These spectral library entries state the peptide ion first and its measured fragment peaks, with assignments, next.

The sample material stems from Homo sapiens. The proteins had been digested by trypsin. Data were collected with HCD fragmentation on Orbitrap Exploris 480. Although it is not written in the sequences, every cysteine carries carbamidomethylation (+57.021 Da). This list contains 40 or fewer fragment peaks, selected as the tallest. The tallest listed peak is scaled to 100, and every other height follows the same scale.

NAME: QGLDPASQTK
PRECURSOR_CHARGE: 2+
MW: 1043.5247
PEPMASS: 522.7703
m/z (Th)	RA	ion
129.103	10	y1-H2O
130.087	5	y1-NH3
147.113	9	y1
158.092	3	a2
168.077	7	b2-H2O
169.060	4	b2-NH3
173.092	9
175.118	4
186.088	12	b2
201.087	8
226.364	34
229.119	4	internal LD
248.161	9	y2
254.150	9
281.162	6	b3-H2O
282.145	17	b3-NH3
299.171	9	b3
316.175	29	y6++
351.166	11
373.686	4	y7++
384.188	4	internal PASQ
396.189	32	b4-H2O
397.174	12	b4-NH3
414.194	3
460.246	4
463.253	13	y4
485.231	4
513.237	4
513.765	44	precursor-H2O++
534.290	11	y5
613.329	7	y6-H2O
614.318	3	y6-NH3
631.341	100	y6
732.314	4
746.368	21	y7
779.370	4	b8-H2O
845.416	9
859.454	8	y8
916.477	9	y9
917.465	3
//
Probability correct: 99%

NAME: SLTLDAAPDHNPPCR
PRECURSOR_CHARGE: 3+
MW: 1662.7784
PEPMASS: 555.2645
m/z (Th)	RA	ion
173.129	100	a2
175.119	21	y1
183.113	9	b2-H2O
185.165	11
187.144	35	internal LT-CO
197.129	13	internal LT-H2O
201.124	49	b2
215.140	20	internal LT
226.344	13
226.377	24
229.119	11	internal LD
284.163	13	b3-H2O
302.172	10	b3
339.166	32
390.682	9	y6++
401.212	16
410.204	23
464.258	11
496.723	33	y8++
502.263	23
529.256	44	y4
532.235	11
546.249	22
567.760	12	y10++
601.331	47
604.368	9
605.375	9
618.384	15
625.272	28	y11++
643.299	15	y5
681.816	15	y12++
682.306	9
695.353	12
700.402	16
720.423	9
732.338	15	y13++
780.363	14	y6
781.340	9
881.454	16
992.437	41	y8
//
Probability correct: 99%

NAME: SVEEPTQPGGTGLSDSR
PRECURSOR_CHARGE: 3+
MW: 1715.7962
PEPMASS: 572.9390
m/z (Th)	RA	ion
159.113	56	a2
173.129	23
181.097	8
185.165	79
187.108	20	b2
201.124	13
213.160	39
226.364	11
258.144	10	internal GLS
259.093	9
262.152	29	y2
275.172	9
296.197	18
309.156	13	internal PTQ-H2O
314.210	15
316.151	9	b3
327.167	14	internal PTQ
376.220	8
445.194	9	b4
464.211	13	y4
473.734	23	y10++
514.304	9
563.841	12
618.322	20
619.324	21
634.318	18	y6
730.413	10
731.407	34
732.409	53
792.386	12	y8
830.477	12
831.482	29
849.407	20	y9
903.425	12
928.450	15	y10-H2O
931.523	31
932.526	100
946.461	49	y10
984.402	9
1045.610	10
//
Probability correct: 99%